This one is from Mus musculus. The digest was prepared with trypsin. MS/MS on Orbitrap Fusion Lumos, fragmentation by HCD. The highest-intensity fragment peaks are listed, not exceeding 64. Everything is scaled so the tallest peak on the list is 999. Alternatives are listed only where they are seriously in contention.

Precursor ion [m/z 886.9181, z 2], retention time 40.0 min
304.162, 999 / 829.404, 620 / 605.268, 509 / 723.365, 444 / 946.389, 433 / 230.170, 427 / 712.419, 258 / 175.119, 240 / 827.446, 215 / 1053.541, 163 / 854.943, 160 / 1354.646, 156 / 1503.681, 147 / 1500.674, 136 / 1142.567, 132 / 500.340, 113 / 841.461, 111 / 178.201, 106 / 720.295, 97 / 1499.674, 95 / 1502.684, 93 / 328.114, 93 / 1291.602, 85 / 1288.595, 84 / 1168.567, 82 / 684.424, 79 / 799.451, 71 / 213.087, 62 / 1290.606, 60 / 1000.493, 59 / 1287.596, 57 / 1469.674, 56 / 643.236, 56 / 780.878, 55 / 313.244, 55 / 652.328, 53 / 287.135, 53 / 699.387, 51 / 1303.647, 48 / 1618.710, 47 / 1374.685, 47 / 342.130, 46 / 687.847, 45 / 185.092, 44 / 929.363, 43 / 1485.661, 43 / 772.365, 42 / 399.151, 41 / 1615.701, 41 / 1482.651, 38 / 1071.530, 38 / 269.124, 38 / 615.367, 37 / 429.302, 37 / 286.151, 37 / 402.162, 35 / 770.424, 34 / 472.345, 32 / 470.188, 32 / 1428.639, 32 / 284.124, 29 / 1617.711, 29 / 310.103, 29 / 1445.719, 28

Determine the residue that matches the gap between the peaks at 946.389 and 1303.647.
Measured gap 357.258 versus residue mass 357.258: a match to lysine (K) with a TMT 6/10/11-plex tag.

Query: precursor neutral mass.
Evaluating 2 × (m/z − 1.00728) gives 1771.822 Da.

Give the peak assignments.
{"y1": 175.119, "a2": 185.092, "b2": 213.087, "whole tag": 230.170, "internal PDA": 284.124, "y2-H2O": 286.151, "y2-NH3": 287.135, "y2": 304.162, "b3-H2O": 310.103, "b3": 328.114, "internal PED": 342.130, "b4": 399.151, "y3-NH3": 402.162, "internal AK(tmt)": 429.302, "b5": 470.188, "internal AAK(tmt)": 500.340, "y4": 605.268, "internal DAAK(tmt)": 615.367, "internal PEDWD": 643.236, "y8(2+)": 652.328, "y9(2+)": 687.847, "internal K(tmt)PED": 699.387, "internal PDAAK(tmt)": 712.419, "y5": 720.295, "y10(2+)": 723.365, "y11-NH3(2+)": 772.365, "y11(2+)": 780.878, "a6": 799.451, "b6": 827.446, "y12(2+)": 829.404, "y7-NH3": 929.363, "y7": 946.389, "b8": 1053.541, "b9": 1168.567, "y8": 1303.647, "b10": 1354.646, "y9": 1374.685, "y10": 1445.719, "b11": 1469.674}

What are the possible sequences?
- DPDAAK(tmt)PEDWDER [99%]

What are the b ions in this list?
b2, b3, b4, b5, b6, b8, b9, b10 and b11.